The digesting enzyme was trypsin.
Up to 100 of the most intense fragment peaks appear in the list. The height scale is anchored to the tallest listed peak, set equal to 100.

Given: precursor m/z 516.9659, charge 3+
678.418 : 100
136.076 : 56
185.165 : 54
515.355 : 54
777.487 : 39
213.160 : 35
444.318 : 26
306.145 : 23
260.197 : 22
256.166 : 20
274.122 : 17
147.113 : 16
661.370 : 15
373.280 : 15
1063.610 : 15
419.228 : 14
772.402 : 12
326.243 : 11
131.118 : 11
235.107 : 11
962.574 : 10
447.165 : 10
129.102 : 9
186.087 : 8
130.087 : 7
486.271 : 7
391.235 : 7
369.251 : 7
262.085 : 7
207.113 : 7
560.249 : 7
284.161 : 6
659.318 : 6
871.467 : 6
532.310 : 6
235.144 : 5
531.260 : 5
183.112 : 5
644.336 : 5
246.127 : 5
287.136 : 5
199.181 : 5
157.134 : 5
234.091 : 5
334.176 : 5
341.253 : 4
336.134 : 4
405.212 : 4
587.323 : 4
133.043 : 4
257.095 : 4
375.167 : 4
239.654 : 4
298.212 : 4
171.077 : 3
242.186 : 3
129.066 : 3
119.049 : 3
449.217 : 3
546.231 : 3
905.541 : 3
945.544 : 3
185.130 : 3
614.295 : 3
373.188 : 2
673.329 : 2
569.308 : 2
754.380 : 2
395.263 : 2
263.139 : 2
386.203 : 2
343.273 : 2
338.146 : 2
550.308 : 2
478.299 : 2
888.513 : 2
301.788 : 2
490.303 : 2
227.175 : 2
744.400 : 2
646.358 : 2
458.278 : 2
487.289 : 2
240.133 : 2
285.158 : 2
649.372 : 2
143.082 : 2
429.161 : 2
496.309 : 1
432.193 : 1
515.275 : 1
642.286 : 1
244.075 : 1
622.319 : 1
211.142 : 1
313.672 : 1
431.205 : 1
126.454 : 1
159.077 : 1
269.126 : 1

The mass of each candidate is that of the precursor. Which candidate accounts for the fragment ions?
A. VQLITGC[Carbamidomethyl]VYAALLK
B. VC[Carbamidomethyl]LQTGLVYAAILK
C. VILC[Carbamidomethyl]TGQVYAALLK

C; VILC[Carbamidomethyl]TGQVYAALLK.

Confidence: near certain, 99%
Fragment matches:
  147.113 y1
  260.197 y2
  373.280 y3
  444.318 y4
  515.355 y5
  678.418 y6
  777.487 y7
  905.541 y8
  962.574 y9
  1063.610 y10
  532.310 y10++
  213.160 b2
  326.243 b3
  486.271 b4
  587.323 b5
  644.336 b6
  772.402 b7
  871.467 b8
  129.102 y1-H2O
  130.087 y1-NH3
  242.186 y2-H2O
  888.513 y8-NH3
  945.544 y9-NH3
  569.308 b5-H2O
  185.165 a2
  458.278 a4
  143.082 internal AA
  157.134 internal AL-CO
  159.077 internal TG
  185.130 internal AL
  186.087 internal GQ
  199.181 internal IL-CO
  207.113 internal YA-CO
  227.175 internal IL
  234.091 internal C[Carbamidomethyl]T-CO
  235.107 internal YA
  235.144 internal VY-CO
  244.075 internal C[Carbamidomethyl]T-H2O
  246.127 internal LC[Carbamidomethyl]-CO
  256.166 internal AAL
  262.085 internal C[Carbamidomethyl]T
  263.139 internal VY
  269.126 internal TGQ-H2O
  274.122 internal LC[Carbamidomethyl]
  285.158 internal GQV
  287.136 internal TGQ
  298.212 internal ALL
  306.145 internal YAA
  334.176 internal VYA
  369.251 internal AALL
  375.167 internal LC[Carbamidomethyl]T
  386.203 internal TGQV
  405.212 internal VYAA
  419.228 internal YAAL
  432.193 internal LC[Carbamidomethyl]TG
  447.165 internal C[Carbamidomethyl]TGQ
  133.043 immonium C(cam)
  136.076 immonium Y